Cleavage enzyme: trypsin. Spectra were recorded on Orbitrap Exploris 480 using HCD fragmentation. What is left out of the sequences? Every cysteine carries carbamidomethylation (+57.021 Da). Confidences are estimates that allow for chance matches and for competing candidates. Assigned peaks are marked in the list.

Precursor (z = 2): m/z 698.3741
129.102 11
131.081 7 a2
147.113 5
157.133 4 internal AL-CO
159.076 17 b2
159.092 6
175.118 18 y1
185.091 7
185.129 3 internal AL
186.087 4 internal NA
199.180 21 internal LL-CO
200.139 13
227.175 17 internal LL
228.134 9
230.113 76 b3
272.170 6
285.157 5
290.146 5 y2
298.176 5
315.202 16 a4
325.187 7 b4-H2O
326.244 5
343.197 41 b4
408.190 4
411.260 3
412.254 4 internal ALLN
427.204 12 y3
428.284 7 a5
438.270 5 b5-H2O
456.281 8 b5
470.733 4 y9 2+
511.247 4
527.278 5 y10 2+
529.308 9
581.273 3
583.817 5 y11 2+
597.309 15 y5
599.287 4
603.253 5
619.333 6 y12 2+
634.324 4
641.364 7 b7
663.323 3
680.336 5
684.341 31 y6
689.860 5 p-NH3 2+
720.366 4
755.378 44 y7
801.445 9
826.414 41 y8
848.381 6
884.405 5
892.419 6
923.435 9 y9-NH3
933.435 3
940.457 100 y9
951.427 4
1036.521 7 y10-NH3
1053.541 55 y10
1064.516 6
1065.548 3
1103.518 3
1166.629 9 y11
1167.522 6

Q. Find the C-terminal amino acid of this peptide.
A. Arginine, symbol R.

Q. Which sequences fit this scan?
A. SAALLNAASGIHDR - 99%
Further peaks fit a co-eluting peptide: NLGAM[Oxidation]GDAGAITCK (2+), giving y1 147.113, b2 228.134, b3 285.157, y3 408.190, y7 720.366, y9 892.419